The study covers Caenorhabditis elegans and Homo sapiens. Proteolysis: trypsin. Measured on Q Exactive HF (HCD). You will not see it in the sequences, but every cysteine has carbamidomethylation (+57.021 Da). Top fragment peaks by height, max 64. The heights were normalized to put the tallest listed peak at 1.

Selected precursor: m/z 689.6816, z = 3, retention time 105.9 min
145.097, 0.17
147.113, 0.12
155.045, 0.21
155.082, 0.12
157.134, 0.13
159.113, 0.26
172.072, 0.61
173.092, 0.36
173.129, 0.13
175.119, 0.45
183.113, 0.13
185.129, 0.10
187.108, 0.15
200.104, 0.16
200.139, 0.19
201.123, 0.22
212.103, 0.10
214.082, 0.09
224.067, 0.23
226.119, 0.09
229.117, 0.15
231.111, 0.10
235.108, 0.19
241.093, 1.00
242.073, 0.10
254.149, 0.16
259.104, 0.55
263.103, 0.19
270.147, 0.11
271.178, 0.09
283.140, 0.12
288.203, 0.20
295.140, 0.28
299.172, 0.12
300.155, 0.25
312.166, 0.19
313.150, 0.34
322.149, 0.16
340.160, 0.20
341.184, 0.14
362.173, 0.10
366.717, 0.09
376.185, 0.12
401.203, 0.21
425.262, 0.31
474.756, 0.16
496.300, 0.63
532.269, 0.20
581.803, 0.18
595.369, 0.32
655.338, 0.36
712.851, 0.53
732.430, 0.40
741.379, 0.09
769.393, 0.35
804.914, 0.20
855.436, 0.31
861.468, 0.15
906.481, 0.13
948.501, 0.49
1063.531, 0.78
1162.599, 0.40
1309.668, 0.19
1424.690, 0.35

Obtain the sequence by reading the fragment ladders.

The precursor, m/z 689.6816 with charge state 3+, has neutral mass 2066.023 Da.

Series: y; read from: C-terminus; start: water plus a proton (19.018):
y1 175.119: +156.101 = R
y2 288.203: +113.084 = L/I
y3 425.262: +137.059 = H
y4 496.300: +71.038 = A
y5 595.369: +99.069 = V
y6 732.430: +137.061 = H
y7 861.468: +129.038 = E
y8 948.501: +87.033 = S
y9 1063.531: +115.030 = D
y10 1162.599: +99.068 = V
y11 1309.668: +147.069 = F
y12 1424.690: +115.022 = D
The whole peptide (MH+) lies 642.34 above the last y ion, matching a gap that this step does not resolve

b series, read from the N-terminus, beginning at a proton (1.007):
b2 172.072: +171.065 = a gap, perhaps G + N
b3 259.104: +87.032 = S

b 259.104 plus y 1424.690 differs from the neutral mass plus two protons by 384.24 = a gap that this step does not resolve

Together the steps give <171.065>S<384.24>DFVDSEHVAHLR, with each open stretch written as its mass. Mass does not tell L from I, so L stands for either.

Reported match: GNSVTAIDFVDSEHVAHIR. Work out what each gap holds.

171.065 = GN (calculated 171.064)
384.24 = VTAI (calculated 384.237)
Total: 2066.018 Da calculated, 2066.023 Da from the precursor.

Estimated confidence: 99%
Explained peaks: 145.10 int(TA-CO); 155.05 b2-NH3; 155.08 int(TA-H2O); 157.13 int(AI-CO); 159.11 int(SV-CO); 172.07 b2; 173.09 int(TA); 173.13 int(VT-CO); 175.12 y1; 183.11 int(VT-H2O); 185.13 int(AI); 187.11 int(SV); 201.12 int(VT); 229.12 int(ID); 231.11 a3; 235.11 int(DF-CO); 241.09 b3-H2O; 259.10 b3; 263.10 int(DF); 271.18 y2-NH3; 288.20 y2; 300.16 int(AID); 340.16 b4-H2O; 362.17 int(DFV); 366.72 y6²⁺; 376.19 int(IDF); 401.20 int(TAID); 425.26 y3; 474.76 y8²⁺; 496.30 y4; 532.27 y9²⁺; 581.80 y10²⁺; 595.37 y5; 655.34 y11²⁺; 712.85 y12²⁺; 732.43 y6; 769.39 y13²⁺; 804.91 y14²⁺; 855.44 y15²⁺; 861.47 y7; 948.50 y8; 1063.53 y9; 1162.60 y10; 1309.67 y11; 1424.69 y12